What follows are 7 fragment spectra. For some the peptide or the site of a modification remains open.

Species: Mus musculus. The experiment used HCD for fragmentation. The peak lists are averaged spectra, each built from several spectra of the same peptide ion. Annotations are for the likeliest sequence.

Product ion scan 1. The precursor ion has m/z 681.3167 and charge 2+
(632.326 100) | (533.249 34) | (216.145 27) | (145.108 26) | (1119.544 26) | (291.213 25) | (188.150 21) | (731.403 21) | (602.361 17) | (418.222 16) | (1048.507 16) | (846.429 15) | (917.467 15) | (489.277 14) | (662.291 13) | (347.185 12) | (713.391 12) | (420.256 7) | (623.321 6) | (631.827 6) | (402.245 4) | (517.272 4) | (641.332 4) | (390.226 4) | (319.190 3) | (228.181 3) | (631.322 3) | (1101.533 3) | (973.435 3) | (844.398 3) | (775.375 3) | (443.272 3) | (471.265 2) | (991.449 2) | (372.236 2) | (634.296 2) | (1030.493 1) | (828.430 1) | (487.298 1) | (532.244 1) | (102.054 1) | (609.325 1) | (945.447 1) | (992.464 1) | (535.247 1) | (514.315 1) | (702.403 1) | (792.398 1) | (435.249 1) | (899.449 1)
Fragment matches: 291.213 [y1 +K[+144.1021]], 420.256 [y2 +E], 216.145 [b1 +[+144.1021]-A], 347.185 [b2 +M], 418.222 [b3 +A], 533.249 [b4 +D], 662.291 [b5 +E], 402.245 [y2-H2O], 602.361 [y4-H3PO4], 731.403 [y5-H3PO4], 846.429 [y6-H3PO4], 917.467 [y7-H3PO4], 1048.507 [y8-H3PO4], 844.398 [b7-H3PO4], 973.435 [b8-H3PO4], 188.150 [a1], 319.190 [a2], 390.226 [a3], 634.296 [a5], 632.326 [p-H3PO4++], 102.054 [immonium E], 145.108 [cleaved tag]
Best match: [+144.1021]-AMADEVT[+79.9663]EK[+144.1021]
Probability: 0.99
Backbone bonds with an ion: 7 of 8

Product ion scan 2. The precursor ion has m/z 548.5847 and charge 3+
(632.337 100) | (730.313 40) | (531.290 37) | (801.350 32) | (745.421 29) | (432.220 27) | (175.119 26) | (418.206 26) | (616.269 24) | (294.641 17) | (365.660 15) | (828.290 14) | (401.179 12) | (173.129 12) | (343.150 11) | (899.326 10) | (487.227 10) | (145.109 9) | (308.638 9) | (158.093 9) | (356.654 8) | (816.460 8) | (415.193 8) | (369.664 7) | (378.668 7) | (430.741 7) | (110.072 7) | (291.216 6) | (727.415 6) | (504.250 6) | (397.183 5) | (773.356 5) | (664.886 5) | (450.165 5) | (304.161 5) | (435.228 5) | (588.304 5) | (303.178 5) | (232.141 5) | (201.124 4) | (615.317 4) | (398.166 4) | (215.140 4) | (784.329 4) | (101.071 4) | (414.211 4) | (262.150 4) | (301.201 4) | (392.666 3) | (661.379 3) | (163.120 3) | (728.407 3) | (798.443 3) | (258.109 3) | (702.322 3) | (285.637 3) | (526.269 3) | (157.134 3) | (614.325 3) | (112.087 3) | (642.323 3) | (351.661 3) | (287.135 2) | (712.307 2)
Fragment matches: 175.119 [y1 +R], 304.161 [y2 +E], 432.220 [y3 +Q], 531.290 [y4 +V], 632.337 [y5 +T], 745.421 [y6 +L], 816.460 [y7 +A], 232.141 [b1 +[+144.1021]-S], 303.178 [b2 +A], 418.206 [b3 +D], 828.290 [b6 +S[+79.9663]EN], 899.326 [b7 +A], 158.093 [y1-NH3], 287.135 [y2-NH3], 414.211 [y3-H2O], 415.193 [y3-NH3], 614.325 [y5-H2O], 727.415 [y6-H2O], 798.443 [y7-H2O], 487.227 [b4-H3PO4], 616.269 [b5-H3PO4], 730.313 [b6-H3PO4], 801.350 [b7-H3PO4], 173.129 [internal-TV-CO], 201.124 [internal-TV], 215.140 [internal-LT], 258.109 [internal-QE], 101.071 [immonium Q], 112.087 [immonium R-NH3], 145.109 [cleaved tag], 728.407 [y6-H2O isotope]
Best match: [+144.1021]-SADS[+79.9663]ENALTVQER
Probability: 0.99
Backbone bonds with an ion: 10 of 12

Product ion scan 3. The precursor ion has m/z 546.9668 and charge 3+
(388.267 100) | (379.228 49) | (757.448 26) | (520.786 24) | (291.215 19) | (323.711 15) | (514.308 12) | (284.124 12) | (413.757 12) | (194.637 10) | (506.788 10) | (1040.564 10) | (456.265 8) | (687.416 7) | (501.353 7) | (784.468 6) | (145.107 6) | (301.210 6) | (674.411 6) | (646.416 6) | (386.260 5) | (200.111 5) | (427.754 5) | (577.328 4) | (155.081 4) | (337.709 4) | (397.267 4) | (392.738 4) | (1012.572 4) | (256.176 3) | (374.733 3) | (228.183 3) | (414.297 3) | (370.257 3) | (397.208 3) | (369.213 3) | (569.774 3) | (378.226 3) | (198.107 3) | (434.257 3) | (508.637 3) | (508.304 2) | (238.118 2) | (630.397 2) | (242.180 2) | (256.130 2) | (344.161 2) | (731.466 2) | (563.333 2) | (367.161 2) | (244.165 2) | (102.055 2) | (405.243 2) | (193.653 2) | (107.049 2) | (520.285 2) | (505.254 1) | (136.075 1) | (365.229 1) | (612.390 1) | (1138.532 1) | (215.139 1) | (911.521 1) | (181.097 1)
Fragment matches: 291.215 [y1 +K[+144.1021]], 388.267 [y2 +P], 194.637 [y2++], 501.353 [y3 +I], 630.397 [y4 +E], 687.416 [y5 +G], 784.468 [y6 +P], 392.738 [y6++], 301.210 [b1 +[+144.1021]-R], 414.297 [b2 +I], 256.176 [b3++ +P], 674.411 [b4 +Y], 337.709 [b4++], 505.254 [b7++ +T[+79.9663]PG], 1138.532 [b8 +E], 569.774 [b8++], 370.257 [y2-H2O], 612.390 [y4-H2O], 434.257 [y7-H3PO4++], 397.267 [b2-NH3], 757.448 [b5-H3PO4], 379.228 [b5-H3PO4++], 427.754 [b6-H3PO4++], 911.521 [b7-H3PO4], 456.265 [b7-H3PO4++], 1040.564 [b8-H3PO4], 520.786 [b8-H3PO4++], 577.328 [b9-H3PO4++], 646.416 [a4], 514.308 [p-H3PO4+++], 155.081 [internal-PG], 284.124 [internal-PGE], 397.208 [internal-PGEI], 102.055 [immonium E], 136.075 [immonium Y], 145.107 [cleaved tag]
Best match: [+144.1021]-RIPYT[+79.9663]PGEIPK[+144.1021]
Probability: 0.99
Backbone bonds with an ion: 10 of 10

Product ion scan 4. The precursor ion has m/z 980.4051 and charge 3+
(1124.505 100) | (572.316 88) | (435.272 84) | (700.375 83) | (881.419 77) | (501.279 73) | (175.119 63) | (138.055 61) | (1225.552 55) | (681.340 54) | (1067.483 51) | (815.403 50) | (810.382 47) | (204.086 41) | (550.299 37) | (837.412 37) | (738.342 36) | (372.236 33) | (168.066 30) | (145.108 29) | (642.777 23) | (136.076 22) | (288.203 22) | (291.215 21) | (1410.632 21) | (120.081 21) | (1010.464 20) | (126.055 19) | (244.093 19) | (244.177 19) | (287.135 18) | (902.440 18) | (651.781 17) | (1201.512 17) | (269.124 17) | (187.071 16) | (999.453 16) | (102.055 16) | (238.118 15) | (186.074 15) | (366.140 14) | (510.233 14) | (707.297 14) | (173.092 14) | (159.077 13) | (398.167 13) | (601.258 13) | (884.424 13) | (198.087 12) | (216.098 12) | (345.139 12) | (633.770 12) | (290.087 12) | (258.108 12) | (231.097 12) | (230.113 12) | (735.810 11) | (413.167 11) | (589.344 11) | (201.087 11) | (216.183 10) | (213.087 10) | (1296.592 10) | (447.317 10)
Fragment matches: 175.119 [y1 +R], 288.203 [y2 +L], 435.272 [y3 +F], 550.299 [y4 +D], 681.340 [y5 +M], 810.382 [y6 +E], 881.419 [y7 +A], 1010.464 [y8 +E], 1067.483 [y9 +G], 1124.505 [y10 +G], 1225.552 [y11 +T], 1296.592 [y12 +A], 1410.632 [y14 +GG], 244.177 [b1 +[+144.1021]-V], 372.236 [b2 +Q], 501.279 [b3 +E], 572.316 [b4 +A], 700.375 [b5 +Q], 815.403 [b6 +D], 902.440 [b7 +S], 884.424 [b7-H2O], 999.453 [b8-H2O], 1201.512 [b10-H3PO4], 216.183 [a1], 159.077 [internal-TG], 173.092 [internal-AT], 187.071 [internal-EG], 198.087 [internal-TGG-H2O], 201.087 [internal-EA], 213.087 [internal-TE-H2O], 216.098 [internal-TGG], 230.113 [internal-GAT], 231.097 [internal-TE], 244.093 [internal-QD], 258.108 [internal-QE], 287.135 [internal-GGAT], 345.139 [internal-TEGG], 102.055 [immonium E], 120.081 [immonium F], 145.108 [cleaved tag]
Best match: [+144.1021]-VQEAQDSDS[+79.9663]DTEGGATGGEAEMDFLR
Probability: 0.85
Other contenders: [+144.1021]-VQEAQDS[+79.9663]DSDTEGGATGGEAEMDFLR - 0.15
These differ only in where the modification sits.
Backbone bonds with an ion: 20 of 25

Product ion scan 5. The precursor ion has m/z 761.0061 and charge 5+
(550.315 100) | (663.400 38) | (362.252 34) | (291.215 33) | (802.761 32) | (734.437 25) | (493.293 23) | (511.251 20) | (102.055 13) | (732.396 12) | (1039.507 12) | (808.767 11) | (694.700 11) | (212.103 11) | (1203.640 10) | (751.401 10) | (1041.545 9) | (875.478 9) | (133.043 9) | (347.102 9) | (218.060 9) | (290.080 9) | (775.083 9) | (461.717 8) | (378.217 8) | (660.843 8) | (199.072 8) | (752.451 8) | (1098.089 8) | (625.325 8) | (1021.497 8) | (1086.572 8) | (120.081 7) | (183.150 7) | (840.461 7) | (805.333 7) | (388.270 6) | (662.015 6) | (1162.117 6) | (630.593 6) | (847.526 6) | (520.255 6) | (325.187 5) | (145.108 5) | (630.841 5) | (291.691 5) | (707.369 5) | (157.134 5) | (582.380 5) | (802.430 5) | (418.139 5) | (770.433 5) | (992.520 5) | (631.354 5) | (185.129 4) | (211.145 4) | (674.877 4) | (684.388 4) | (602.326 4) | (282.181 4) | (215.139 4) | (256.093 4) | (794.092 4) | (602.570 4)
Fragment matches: 291.215 [y1 +K[+144.1021]], 362.252 [y2 +A], 493.293 [y3 +M], 550.315 [y4 +G], 663.400 [y5 +L], 734.437 [y6 +A], 847.526 [y7 +L], 1039.507 [b8], 520.255 [b8++], 625.325 [b10++ +PI], 660.843 [b11++ +A], 1041.545 [b17++], 694.700 [b17+++], 1098.089 [b18++ +L], 732.396 [b18+++], 751.401 [b19+++ +G], 1162.117 [b20++ +A], 775.083 [b20+++], 808.767 [b21+++ +T], 378.217 [b6-H3PO4++], 461.717 [b7-H2O++], 1021.497 [b8-H2O], 511.251 [b8-H2O++], 1203.640 [b21-H2O++], 157.134 [internal-IA-CO], 183.150 [internal-PI-CO], 185.129 [internal-IA], 211.145 [internal-PI], 215.139 [internal-TL], 218.060 [internal-GC[+57.0215]], 282.181 [internal-PIA], 290.080 [internal-C[+57.0215]E], 347.102 [internal-GC[+57.0215]E], 418.139 [internal-AGC[+57.0215]E], 102.055 [immonium E], 133.043 [immonium C(cam)], 145.108 [cleaved tag]
Best match: [+144.1021]-SARNS[+79.9663]ISVPIASTSDK[+144.1021]VLGATLAGC[+57.0215]ELALGMAK[+144.1021]
Probability: 0.65
Other contenders: [+144.1021]-S[+79.9663]ARNSISVPIASTSDK[+144.1021]VLGATLAGC[+57.0215]ELALGMAK[+144.1021] - 0.25; [+144.1021]-SARNSIS[+79.9663]VPIASTSDK[+144.1021]VLGATLAGC[+57.0215]ELALGMAK[+144.1021] - 0.10
These differ only in where the modification sits.

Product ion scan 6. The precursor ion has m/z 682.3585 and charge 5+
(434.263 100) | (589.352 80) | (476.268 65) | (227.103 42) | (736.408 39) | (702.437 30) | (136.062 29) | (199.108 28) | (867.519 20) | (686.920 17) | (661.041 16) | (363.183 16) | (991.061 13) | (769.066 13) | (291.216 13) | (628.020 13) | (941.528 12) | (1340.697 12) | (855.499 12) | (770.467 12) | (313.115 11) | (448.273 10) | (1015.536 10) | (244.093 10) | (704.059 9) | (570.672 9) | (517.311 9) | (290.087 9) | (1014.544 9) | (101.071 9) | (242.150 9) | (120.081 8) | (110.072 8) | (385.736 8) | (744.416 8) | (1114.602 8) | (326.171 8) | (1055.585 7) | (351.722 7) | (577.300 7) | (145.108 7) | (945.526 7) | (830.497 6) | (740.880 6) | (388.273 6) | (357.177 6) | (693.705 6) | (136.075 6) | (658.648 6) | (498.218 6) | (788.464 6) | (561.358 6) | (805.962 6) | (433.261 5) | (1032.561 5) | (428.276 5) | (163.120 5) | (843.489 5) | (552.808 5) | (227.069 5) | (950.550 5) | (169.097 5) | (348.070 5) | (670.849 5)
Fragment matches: 291.216 [y1 +K[+144.1021]], 388.273 [y2 +P], 770.467 [y5 +PER], 385.736 [y5++], 867.519 [y6 +P], 434.263 [y6++], 693.705 [y18+++], 769.066 [y20+++ +PE], 363.183 [b2 +[+144.1021]-SM], 476.268 [b3 +I], 589.352 [b4 +I], 702.437 [b5 +L], 830.497 [b6 +Q], 945.526 [b7 +D], 1032.561 [b8 +S], 950.550 [y7-H3PO4], 1340.697 [y11-H2O], 670.849 [y11-H2O++], 805.962 [y14-H3PO4++], 855.499 [y15-H3PO4++], 941.528 [y17-H3PO4++], 991.061 [y18-H3PO4++], 1055.585 [y19-H3PO4++], 1014.544 [b8-H2O], 1015.536 [b8-NH3], 448.273 [a3], 561.358 [a4], 169.097 [internal-AP], 199.108 [internal-PE-CO], 227.103 [internal-PE], 242.150 [internal-LQ], 244.093 [internal-QD], 326.171 [internal-PEV], 357.177 [internal-LQD], 498.218 [internal-PEVGD], 101.071 [immonium Q], 145.108 [cleaved tag]
Best match: [+144.1021]-SMIILQDSAPEVGDVPRPAPAAT[+79.9663]PPERPK[+144.1021]
Probability: 0.99
Backbone bonds with an ion: 13 of 28

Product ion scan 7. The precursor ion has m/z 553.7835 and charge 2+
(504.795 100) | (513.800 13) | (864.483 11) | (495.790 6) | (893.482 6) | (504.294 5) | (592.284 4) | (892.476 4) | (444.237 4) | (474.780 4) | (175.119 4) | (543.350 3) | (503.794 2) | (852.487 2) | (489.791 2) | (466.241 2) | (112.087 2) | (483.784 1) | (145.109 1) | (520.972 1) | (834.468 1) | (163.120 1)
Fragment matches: 175.119 [y1 +R], 466.241 [y4 +FSG], 592.284 [y6-H3PO4], 543.350 [b3-H3PO4], 834.468 [b6-H3PO4], 504.795 [p-H3PO4++], 112.087 [immonium R-NH3], 145.109 [cleaved tag]
Best match: [+144.1021]-K[+144.1021]GS[+79.9663]FSGR
Probability: 0.95
Backbone bonds with an ion: 2 of 6